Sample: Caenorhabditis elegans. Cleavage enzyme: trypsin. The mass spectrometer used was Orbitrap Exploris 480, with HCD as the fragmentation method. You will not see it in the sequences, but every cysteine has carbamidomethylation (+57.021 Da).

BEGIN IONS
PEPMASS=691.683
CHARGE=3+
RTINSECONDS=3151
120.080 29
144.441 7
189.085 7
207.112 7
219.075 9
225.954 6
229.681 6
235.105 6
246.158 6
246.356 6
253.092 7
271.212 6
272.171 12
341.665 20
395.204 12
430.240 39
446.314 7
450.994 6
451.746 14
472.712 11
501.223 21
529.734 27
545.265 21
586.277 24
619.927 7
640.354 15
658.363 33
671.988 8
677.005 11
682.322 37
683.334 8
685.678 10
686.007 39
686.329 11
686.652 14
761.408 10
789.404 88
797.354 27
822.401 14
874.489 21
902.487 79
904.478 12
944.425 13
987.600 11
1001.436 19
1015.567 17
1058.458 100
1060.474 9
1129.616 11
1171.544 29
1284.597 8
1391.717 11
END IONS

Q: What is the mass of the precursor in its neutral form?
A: Mass (neutral) 2072.027 Da, computed as (m/z − 1.00728) × 3.

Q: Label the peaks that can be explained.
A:
* 272.171 = y2
* 430.240 = y4
* 545.265 = y5
* 682.322 = y6
* 341.665 = y6²⁺
* 797.354 = y7
* 944.425 = y8
* 472.712 = y8²⁺
* 1001.436 = y9
* 501.223 = y9²⁺
* 1058.458 = y10
* 529.734 = y10²⁺
* 1171.544 = y11
* 586.277 = y11²⁺
* 658.363 = b6
* 789.404 = b7
* 395.204 = b7²⁺
* 902.487 = b8
* 451.746 = b8²⁺
* 1015.567 = b9
* 1129.616 = b11
* 1391.717 = b13
* 822.401 = b15²⁺
* 207.112 = y4-NH3²⁺
* 640.354 = b6-H2O
* 761.408 = a7
* 874.489 = a8
* 685.678 = parent-H2O³⁺
* 686.007 = parent-NH3³⁺
* 253.092 = DH internal
* 120.080 = Imm-F

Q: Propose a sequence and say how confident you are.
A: RPFGISMLIGGFDHDGTPR, 99%

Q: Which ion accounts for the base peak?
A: The identity of the m/z 1058.458 peak is y10: the last 10 residues (GGFDHDGTPR), charge 1+.

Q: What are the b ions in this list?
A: b6, b7, b8, b9, b11, b13 and b15.

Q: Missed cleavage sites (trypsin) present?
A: There are none.

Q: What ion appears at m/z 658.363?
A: m/z 658.363 = b6; the first 6 residues (RPFGIS), charge 1+.